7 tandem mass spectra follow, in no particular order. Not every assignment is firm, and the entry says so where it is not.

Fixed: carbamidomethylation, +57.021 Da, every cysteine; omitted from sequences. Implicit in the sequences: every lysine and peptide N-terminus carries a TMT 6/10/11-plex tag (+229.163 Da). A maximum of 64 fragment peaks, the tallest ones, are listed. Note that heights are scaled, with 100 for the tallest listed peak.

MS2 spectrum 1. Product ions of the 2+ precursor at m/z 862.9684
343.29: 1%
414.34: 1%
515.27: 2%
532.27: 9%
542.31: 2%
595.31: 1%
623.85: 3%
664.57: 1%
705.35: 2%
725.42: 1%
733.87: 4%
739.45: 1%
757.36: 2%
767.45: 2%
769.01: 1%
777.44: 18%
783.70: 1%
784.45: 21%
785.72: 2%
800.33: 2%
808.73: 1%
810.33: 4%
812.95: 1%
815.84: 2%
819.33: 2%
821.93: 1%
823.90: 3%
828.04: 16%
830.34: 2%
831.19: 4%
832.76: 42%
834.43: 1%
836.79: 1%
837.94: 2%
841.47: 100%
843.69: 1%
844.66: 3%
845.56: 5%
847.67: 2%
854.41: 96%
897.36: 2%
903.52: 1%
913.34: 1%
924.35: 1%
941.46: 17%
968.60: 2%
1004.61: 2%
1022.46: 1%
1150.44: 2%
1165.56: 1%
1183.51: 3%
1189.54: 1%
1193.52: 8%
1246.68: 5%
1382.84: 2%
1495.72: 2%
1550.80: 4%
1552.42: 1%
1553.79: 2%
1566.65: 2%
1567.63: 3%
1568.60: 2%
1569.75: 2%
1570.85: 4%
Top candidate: no peptide assigned
Measured neutral mass: 1723.922 Da

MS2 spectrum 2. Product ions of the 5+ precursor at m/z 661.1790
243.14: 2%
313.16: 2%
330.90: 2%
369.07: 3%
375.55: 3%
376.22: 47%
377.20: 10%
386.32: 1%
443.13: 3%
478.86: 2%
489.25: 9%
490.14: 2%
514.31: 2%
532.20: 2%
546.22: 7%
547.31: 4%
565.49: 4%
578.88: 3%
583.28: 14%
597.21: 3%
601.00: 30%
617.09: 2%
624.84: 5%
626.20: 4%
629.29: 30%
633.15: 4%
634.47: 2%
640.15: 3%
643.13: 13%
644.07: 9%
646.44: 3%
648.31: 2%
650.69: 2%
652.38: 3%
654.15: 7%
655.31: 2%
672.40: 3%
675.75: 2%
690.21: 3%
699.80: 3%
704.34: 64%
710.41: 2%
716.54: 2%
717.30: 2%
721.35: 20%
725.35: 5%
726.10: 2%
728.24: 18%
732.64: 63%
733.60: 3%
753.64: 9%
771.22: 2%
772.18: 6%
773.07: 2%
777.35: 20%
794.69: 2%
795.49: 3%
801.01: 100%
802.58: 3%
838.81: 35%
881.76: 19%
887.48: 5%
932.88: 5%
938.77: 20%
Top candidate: not identified
Measured neutral mass: 3300.859 Da

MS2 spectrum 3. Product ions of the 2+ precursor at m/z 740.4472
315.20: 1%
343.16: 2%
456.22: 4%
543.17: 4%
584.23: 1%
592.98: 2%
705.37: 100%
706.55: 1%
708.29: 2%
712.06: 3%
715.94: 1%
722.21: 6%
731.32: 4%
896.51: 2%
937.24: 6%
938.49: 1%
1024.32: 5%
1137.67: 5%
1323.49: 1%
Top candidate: LLSPQQPALQR, 0.85; alternatively something else, 0.15
Modifications: only the fixed ones
Measured neutral mass: 1478.880 Da
Ions assigned:
  937.24 y(8)
  1137.67 y(10)
  1024.32 y(9)
  543.17 b(3)
  456.22 b(2)
  731.32 precursor-H2O^2
  712.06 y(6)
  896.51 b(6)
  343.16 b(1)
  315.20 a(1)

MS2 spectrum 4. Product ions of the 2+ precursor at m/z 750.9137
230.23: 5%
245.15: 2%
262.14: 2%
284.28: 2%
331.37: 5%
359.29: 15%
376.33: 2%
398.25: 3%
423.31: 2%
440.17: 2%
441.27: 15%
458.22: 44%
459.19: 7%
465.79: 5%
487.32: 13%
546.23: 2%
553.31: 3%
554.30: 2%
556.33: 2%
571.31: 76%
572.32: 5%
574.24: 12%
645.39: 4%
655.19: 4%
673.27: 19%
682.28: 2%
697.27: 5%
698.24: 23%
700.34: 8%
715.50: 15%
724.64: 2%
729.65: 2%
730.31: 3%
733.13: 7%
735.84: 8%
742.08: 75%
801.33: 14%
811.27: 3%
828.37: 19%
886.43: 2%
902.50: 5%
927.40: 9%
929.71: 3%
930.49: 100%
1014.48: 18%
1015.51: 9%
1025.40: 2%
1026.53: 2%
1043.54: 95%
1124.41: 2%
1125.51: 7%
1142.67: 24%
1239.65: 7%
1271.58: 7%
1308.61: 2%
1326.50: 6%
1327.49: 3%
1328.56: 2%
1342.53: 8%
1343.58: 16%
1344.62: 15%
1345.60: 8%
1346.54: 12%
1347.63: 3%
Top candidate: unknown
Measured neutral mass: 1499.813 Da

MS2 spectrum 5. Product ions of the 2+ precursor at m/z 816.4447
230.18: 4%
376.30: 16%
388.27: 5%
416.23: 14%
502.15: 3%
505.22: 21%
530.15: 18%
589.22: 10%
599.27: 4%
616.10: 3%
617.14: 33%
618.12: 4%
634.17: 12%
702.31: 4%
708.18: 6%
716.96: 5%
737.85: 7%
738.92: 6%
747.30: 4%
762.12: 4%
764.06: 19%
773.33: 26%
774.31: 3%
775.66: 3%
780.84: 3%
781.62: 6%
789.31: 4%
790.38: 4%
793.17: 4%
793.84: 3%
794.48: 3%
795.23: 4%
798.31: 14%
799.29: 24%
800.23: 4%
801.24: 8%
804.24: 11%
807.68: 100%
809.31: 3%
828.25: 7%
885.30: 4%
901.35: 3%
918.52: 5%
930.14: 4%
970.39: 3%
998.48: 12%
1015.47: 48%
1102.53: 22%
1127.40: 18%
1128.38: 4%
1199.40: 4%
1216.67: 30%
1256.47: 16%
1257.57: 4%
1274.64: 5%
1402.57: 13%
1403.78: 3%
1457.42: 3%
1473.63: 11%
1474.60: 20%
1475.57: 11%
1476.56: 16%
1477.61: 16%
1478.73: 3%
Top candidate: WNSPNGLEEK, 0.99
Modifications: only the fixed ones
Measured neutral mass: 1630.875 Da
Ions assigned:
  807.68 precursor-H2O^2
  1015.47 y(7)
  617.14 b(3)
  1216.67 y(9)
  1102.53 y(8)
  505.22 y(2)
  530.15 b(2)
  1127.40 b(8)
  376.30 y(1)
  1256.47 b(9)
  416.23 b(1)
  634.17 y(3)
  998.48 b(7)
  804.24 y(5)
  589.22 a(3)
  828.25 b(5)
  918.52 y(6)
  388.27 a(1)
  1128.38 b(8) isotope
  885.30 b(6)
  1257.57 b(9) isotope
  747.30 y(4)
  618.12 b(3) isotope
  1199.40 y(9)-NH3
  599.27 b(3)-H2O
  901.35 y(6)-NH3
  970.39 a(7)
  502.15 a(2)

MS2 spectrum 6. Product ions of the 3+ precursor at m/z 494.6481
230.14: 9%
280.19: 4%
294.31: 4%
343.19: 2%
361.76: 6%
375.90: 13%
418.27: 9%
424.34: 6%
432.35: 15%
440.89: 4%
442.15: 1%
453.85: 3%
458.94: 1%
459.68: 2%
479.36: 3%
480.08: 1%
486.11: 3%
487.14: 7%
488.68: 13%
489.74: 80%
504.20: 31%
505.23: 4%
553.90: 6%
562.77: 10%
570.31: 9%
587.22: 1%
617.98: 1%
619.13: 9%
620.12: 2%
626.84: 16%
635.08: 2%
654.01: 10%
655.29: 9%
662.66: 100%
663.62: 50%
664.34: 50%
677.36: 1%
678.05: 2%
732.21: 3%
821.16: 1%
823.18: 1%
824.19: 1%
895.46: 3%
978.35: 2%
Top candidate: unknown
Measured neutral mass: 1480.922 Da

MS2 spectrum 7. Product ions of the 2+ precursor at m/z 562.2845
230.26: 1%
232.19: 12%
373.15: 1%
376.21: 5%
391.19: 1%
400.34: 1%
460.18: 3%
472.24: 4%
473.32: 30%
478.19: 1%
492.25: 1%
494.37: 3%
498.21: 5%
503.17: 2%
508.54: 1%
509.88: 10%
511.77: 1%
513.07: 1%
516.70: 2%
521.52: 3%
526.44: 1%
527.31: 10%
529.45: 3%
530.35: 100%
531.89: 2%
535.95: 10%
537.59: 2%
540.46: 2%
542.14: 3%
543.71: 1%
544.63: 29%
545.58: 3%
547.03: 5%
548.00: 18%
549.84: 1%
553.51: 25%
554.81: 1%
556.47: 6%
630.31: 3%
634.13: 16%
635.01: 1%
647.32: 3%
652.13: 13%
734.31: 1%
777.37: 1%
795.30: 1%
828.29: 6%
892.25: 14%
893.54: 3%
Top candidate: unidentified
Measured neutral mass: 1122.554 Da

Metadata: The sample was obtained from Mus musculus. The proteins had been digested by trypsin. Precursor fragmentation: CID. Fragments were measured at unit resolution, so match them within 0.5 m/z.